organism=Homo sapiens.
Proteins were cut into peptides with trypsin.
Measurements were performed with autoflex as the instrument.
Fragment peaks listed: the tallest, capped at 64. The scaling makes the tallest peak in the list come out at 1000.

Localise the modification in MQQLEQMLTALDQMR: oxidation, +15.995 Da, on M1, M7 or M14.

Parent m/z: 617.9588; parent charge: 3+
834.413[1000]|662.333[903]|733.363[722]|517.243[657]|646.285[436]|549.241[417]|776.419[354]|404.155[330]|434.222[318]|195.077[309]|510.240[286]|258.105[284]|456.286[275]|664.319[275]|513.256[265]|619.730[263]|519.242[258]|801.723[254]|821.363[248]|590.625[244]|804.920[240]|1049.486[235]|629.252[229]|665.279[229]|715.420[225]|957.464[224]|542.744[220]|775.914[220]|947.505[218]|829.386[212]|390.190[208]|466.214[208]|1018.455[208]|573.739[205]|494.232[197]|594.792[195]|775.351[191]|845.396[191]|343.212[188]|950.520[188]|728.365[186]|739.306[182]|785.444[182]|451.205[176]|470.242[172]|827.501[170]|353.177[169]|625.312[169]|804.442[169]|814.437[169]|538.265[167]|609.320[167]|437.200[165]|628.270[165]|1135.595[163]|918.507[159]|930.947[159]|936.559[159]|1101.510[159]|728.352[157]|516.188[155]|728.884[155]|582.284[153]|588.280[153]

Agreement with b3 at 404.155, b4 at 517.243 and b5 at 646.285 is found for M1 but not for M7. Supporting ion data: y5 at 662.333, y6 at 733.363 and y7 at 834.413. Fit: M1, not M14. It is on M1, making the peptide M(ox)QQLEQMLTALDQMR.

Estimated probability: 99%
Assigned peaks: [(404.155, "b3"), (434.222, "y3"), (517.243, "b4"), (549.241, "y4"), (582.284, "b5-CH4SO"), (594.792, "y10-H2O 2+"), (628.270, "b5-H2O"), (629.252, "b5-NH3"), (646.285, "b5"), (662.333, "y5"), (733.363, "y6"), (834.413, "y7"), (947.505, "y8"), (1018.455, "b8"), (1101.510, "b9-H2O")]